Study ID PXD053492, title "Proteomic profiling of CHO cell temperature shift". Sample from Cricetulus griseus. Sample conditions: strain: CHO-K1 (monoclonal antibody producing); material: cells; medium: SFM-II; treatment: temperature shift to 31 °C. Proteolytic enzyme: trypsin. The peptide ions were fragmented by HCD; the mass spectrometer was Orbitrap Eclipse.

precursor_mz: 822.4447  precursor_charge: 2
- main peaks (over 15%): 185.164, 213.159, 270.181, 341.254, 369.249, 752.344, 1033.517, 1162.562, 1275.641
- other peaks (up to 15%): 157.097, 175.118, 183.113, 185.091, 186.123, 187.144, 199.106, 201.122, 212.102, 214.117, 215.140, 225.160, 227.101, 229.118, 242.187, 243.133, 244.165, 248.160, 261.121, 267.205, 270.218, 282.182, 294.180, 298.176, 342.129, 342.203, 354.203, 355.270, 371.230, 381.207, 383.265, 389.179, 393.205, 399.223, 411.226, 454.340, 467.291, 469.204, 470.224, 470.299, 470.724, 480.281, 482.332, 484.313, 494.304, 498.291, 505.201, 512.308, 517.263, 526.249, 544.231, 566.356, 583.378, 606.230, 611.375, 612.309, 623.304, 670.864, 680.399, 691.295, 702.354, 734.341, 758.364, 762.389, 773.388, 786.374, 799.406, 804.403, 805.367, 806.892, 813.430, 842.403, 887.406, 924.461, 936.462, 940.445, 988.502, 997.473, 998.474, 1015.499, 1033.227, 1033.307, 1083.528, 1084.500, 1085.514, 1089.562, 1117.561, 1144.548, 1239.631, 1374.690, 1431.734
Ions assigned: 1033.517 y9, 270.181 b3, 752.344 y6, 1275.641 y11, 185.164 a2, 1162.562 y10, 213.159 b2, 341.254 a4, 369.249 b4, 1431.734 y13, 1144.548 y10-H2O, 399.223 int GVLE, 517.263 y9 2+, 383.265 int IGVL, 243.133 int LE, 623.304 int PLAPED, 936.462 y8, 454.340 a5, 482.332 b5, 611.375 b6, 526.249 y4, 282.182 int PLA, 411.226 y3, 342.203 int VLE, 1015.499 y9-H2O, 342.129 int PED, 734.341 y6-H2O, 242.187 a3, 157.097 int GV, 583.378 a6, 215.140 int LE-CO, 248.160 y2, 227.101 int EP, 805.367 y7-H2O, 199.106 int EP-CO
Best match: VIGVLEPLAPEDYTK - 99%
Formula: C76H122N16O24 | Bonds covered: 10 of 14 | Order taken from the database: V1-I2, L8-A9, P10-E11, T14-K15